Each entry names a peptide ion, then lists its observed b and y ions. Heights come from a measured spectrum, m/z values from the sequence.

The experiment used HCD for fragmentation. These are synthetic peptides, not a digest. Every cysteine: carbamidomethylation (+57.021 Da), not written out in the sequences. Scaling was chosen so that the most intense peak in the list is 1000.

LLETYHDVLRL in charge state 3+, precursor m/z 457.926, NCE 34
• 132.102[500] = y1
• 227.175[180] = b2
• 288.203[170] = y2
• 376.724[1000] = y6²⁺
• 401.287[170] = y3
• 458.256[380] = y7²⁺
• 500.355[420] = y4
• 508.780[220] = y8²⁺
• 573.301[420] = y9²⁺
• 615.382[1000] = y5
• 620.838[50] = b10²⁺
• 629.843[190] = y10²⁺
• 752.441[790] = y6
• 915.505[280] = y7
• 1016.552[210] = y8
• 1145.595[30] = y9

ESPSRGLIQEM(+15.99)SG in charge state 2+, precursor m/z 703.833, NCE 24
• 163.071[143] = y2
• 217.082[83] = b2
• 310.107[369] = y3
• 439.149[238] = y4
• 484.762[60] = b9²⁺
• 549.283[262] = b10²⁺
• 557.268[71] = b5
• 567.208[405] = y5
• 595.795[1000] = y11²⁺
• 614.289[119] = b6
• 622.801[428] = b11²⁺
• 639.311[36] = y12²⁺
• 666.317[190] = b12²⁺
• 680.292[131] = y6
• 727.373[238] = b7
• 840.457[726] = b8
• 850.398[36] = y8
• 968.516[464] = b9
• 1093.531[24] = y10
• 1097.559[345] = b10
• 1190.583[119] = y11
• 1244.594[36] = b11

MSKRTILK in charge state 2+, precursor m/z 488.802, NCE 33
• 147.113[980] = y1
• 219.080[70] = b2
• 260.197[390] = y2
• 359.207[80] = b6²⁺
• 415.749[110] = b7²⁺
• 423.282[220] = y7²⁺
• 503.276[70] = b4
• 604.324[130] = b5
• 630.430[160] = y5
• 717.408[530] = b6
• 758.525[260] = y6
• 830.492[1000] = b7
• 845.557[560] = y7

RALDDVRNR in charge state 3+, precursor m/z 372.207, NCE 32
• 175.119[80] = y1
• 223.135[20] = y3²⁺
• 228.146[30] = b2
• 272.669[1000] = y4²⁺
• 289.162[90] = y2
• 330.183[60] = y5²⁺
• 341.230[50] = b3
• 444.238[20] = y7²⁺
• 456.257[200] = b4
• 479.757[60] = y8²⁺
• 571.283[370] = b5

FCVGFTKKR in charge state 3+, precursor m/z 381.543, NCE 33
• 175.119[280] = y1
• 266.682[80] = y4²⁺
• 303.214[150] = y2
• 308.106[80] = b2
• 340.216[120] = y5²⁺
• 368.727[480] = y6²⁺
• 418.261[270] = y7²⁺
• 431.309[200] = y3
• 464.196[20] = b4
• 498.276[180] = y8²⁺
• 532.357[420] = y4
• 679.425[170] = y5
• 736.446[1000] = y6
• 835.515[60] = y7

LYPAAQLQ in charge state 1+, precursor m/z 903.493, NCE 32
• 147.076[250] = y1
• 260.160[330] = y2
• 277.155[160] = b2
• 374.207[50] = b3
• 388.219[60] = y3
• 445.245[60] = b4
• 459.256[100] = y4
• 516.282[170] = b5
• 627.346[1000] = y6
• 644.340[200] = b6
• 757.424[70] = b7
• 790.409[50] = y7

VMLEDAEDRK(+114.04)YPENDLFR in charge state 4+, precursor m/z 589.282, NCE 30
• 175.119[50] = y1
• 218.139[40] = y3²⁺
• 231.116[290] = b2
• 322.187[30] = y2
• 344.200[20] = b3
• 435.271[140] = y3
• 445.722[250] = y7²⁺
• 527.254[30] = y8²⁺
• 550.298[90] = y4
• 627.962[30] = y14³⁺
• 659.307[20] = b6
• 664.341[200] = y5
• 670.977[110] = y15³⁺
• 708.671[160] = y16³⁺
• 726.373[110] = y10²⁺
• 752.351[50] = y17³⁺
• 783.887[170] = y11²⁺
• 793.384[100] = y6
• 848.408[170] = y12²⁺
• 883.926[350] = y13²⁺
• 890.437[660] = y7
• 941.440[1000] = y14²⁺
• 1005.961[690] = y15²⁺
• 1053.500[40] = y8
• 1062.503[100] = y16²⁺

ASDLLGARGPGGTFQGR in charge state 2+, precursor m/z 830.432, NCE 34
• 159.076[20] = b2
• 175.119[120] = y1
• 232.140[40] = y2
• 274.103[240] = b3
• 360.199[30] = y3
• 387.187[150] = b4
• 410.209[10] = y8²⁺
• 500.271[30] = b5
• 507.267[20] = y4
• 516.770[20] = y10²⁺
• 552.289[30] = y11²⁺
• 580.800[30] = y12²⁺
• 608.315[20] = y5
• 628.330[20] = b7
• 637.342[60] = y13²⁺
• 665.337[20] = y6
• 693.884[1000] = y14²⁺
• 722.358[20] = y7
• 743.376[20] = b16²⁺
• 751.397[50] = y15²⁺
• 784.431[100] = b8
• 794.913[10] = y16²⁺
• 819.411[130] = y8
• 841.453[30] = b9
• 876.432[300] = y9
• 995.527[20] = b11
• 1052.548[20] = b12
• 1153.596[40] = b13
• 1273.676[20] = y13
• 1300.664[50] = b14
• 1428.723[20] = b15
• 1485.745[50] = b16